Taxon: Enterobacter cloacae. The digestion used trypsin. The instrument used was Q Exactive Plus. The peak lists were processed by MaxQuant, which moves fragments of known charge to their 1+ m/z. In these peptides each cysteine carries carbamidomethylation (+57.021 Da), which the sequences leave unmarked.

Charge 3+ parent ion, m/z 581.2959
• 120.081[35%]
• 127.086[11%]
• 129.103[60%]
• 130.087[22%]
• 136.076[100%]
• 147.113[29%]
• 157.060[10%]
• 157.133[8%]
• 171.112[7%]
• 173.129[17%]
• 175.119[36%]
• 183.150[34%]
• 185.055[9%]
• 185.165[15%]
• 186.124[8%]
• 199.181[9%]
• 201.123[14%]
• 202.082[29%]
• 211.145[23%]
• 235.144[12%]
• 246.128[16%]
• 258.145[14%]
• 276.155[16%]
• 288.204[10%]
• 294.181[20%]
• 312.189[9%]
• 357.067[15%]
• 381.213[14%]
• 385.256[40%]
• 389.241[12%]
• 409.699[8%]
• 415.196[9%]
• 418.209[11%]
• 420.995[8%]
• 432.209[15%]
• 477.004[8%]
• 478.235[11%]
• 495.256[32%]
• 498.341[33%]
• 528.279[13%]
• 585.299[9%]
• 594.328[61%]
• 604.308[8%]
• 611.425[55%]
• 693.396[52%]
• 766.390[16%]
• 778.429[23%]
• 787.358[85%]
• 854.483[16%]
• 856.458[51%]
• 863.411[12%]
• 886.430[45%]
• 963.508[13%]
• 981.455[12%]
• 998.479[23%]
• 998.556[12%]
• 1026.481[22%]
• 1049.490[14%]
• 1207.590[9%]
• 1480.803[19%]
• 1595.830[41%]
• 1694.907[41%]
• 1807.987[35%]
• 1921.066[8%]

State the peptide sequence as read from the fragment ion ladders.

With a charge of 3+, the precursor at m/z 581.2959 amounts to 1740.866 Da as a neutral molecule.

y ions: C-terminus first, starting mass water plus a proton (19.018):
y1 147.113: +128.095 = K
y2 294.181: +147.068 = F
y3 381.213: +87.032 = S
y4 495.256: +114.043 = N
y5 594.328: +99.072 = V
y6 693.396: +99.068 = V
y7 856.458: +163.062 = Y
MH+ - last y ion: 885.42 = an open gap

The b ions, taken from the N-terminus, build up from a proton (1.007):
b2 186.124: +185.117 = a mass that would fit G + K
b4 415.196: +229.072 = a mass that would fit D + N
b5 528.279: +113.083 = L/I
b6 585.299: +57.020 = G
b8 787.358: +202.059 = a mass that would fit A + M, or D + S
b9 886.430: +99.072 = V
b10 1049.490: +163.060 = Y

So far the sequence reads <gap 185.117><gap 229.072>LG<gap 202.059>VYVVNSFK, with masses in place of the unread parts. Leu and Ile weigh the same, so both are written L.

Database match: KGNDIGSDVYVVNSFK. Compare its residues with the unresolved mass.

- KG: calculated 185.116, observed 185.117
- ND: calculated 229.070, observed 229.072
- SD: calculated 202.059, observed 202.059
Total: 1740.868 Da calculated, 1740.866 Da from the precursor.

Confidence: very strong, 99%
Fragment ions: immonium F = 120.081, y1-H2O+ = 129.103, y1-NH3+ = 130.087, immonium Y = 136.076, y1+ = 147.113, int(IG) = 171.112, b2+ = 186.124, int(NS) = 202.082, int(IGS) = 258.145, y2+ = 294.181, y3+ = 381.213, b4+ = 415.196, y4-NH3+ = 478.235, y4+ = 495.256, b5+ = 528.279, b6+ = 585.299, y5+ = 594.328, y6+ = 693.396, b8+ = 787.358, y7+ = 856.458, b9+ = 886.430, b10+ = 1049.490